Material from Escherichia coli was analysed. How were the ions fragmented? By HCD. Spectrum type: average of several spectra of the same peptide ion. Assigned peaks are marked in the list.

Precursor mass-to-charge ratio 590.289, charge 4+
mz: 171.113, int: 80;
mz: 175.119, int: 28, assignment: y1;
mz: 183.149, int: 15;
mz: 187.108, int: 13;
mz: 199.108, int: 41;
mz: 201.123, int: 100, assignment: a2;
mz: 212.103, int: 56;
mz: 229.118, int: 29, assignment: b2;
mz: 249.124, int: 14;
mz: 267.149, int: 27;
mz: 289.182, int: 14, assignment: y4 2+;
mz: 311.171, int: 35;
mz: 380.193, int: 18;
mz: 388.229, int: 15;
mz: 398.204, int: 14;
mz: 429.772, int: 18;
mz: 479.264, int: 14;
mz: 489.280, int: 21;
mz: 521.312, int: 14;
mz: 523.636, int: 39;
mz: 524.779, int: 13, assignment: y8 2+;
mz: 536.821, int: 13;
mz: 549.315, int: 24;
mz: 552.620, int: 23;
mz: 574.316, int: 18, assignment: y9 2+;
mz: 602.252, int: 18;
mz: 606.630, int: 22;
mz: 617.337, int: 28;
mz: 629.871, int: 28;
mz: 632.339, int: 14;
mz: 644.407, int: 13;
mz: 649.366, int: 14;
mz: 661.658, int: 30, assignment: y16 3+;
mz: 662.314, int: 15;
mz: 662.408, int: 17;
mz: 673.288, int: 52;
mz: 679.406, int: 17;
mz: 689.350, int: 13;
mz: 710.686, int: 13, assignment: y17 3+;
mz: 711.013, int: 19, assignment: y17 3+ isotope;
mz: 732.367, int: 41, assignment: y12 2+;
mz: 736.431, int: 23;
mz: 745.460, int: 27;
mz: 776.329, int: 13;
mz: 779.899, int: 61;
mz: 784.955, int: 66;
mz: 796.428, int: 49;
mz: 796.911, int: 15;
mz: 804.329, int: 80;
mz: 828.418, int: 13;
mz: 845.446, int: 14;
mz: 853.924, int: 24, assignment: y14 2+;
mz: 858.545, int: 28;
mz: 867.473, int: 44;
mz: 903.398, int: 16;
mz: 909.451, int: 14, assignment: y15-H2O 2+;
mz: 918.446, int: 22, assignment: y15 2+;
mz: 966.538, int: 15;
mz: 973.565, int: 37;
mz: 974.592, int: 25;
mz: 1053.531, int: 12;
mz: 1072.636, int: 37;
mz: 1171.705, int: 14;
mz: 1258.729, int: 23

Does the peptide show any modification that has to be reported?
No, there is none to report.

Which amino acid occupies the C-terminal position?
Arginine, written R.

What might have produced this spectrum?
DLFFEDKSNDVIQDDVFRR
Probability: 99%
Also possible: nothing close